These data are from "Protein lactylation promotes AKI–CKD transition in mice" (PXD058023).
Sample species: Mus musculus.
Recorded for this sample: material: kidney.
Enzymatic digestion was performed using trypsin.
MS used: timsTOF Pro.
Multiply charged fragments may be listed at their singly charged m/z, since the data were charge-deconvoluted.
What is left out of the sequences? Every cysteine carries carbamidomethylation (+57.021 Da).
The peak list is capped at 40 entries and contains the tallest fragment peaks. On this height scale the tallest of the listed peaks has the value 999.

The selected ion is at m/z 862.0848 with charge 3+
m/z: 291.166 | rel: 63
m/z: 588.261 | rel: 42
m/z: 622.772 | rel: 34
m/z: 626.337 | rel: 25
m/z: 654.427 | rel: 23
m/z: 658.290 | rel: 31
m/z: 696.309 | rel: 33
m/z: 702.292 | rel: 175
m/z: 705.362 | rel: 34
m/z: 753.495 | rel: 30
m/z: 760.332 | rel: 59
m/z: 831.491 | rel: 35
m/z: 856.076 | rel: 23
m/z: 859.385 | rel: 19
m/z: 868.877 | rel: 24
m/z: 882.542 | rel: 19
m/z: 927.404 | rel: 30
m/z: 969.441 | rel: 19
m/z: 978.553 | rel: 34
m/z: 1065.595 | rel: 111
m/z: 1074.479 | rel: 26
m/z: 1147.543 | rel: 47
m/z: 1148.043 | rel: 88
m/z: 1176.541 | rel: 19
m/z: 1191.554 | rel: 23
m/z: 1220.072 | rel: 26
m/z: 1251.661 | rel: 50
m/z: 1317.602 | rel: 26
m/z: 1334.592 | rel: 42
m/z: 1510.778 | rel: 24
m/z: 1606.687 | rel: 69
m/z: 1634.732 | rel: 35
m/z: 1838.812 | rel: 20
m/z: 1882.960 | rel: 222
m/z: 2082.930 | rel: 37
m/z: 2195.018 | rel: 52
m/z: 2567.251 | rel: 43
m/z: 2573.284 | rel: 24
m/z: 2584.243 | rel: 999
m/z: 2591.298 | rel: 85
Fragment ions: y3 at 291.166; b10^2 at 588.261; b11-H2O^2 at 622.772; y11^2 at 626.337; b12-H2O^2 at 658.290; b6 at 702.292; y13^2 at 705.362; b14^2 at 760.332; y7 at 831.491; precursor-H2O^3 at 856.076; b16-NH3^2 at 868.877; b8 at 927.404; y8 at 978.553; y9 at 1065.595; b9 at 1074.479; b20^2 at 1147.543; b20^2 isotope at 1148.043; y11 at 1251.661; y14 at 1510.778; b15 at 1606.687; y17 at 1882.960; b19 at 2195.018; precursor at 2584.243
Best hit: DKDDDLPQFTSAGESFNK(+86.04)LVSGK (40%)
Precursor neutral mass: 2583.233 Da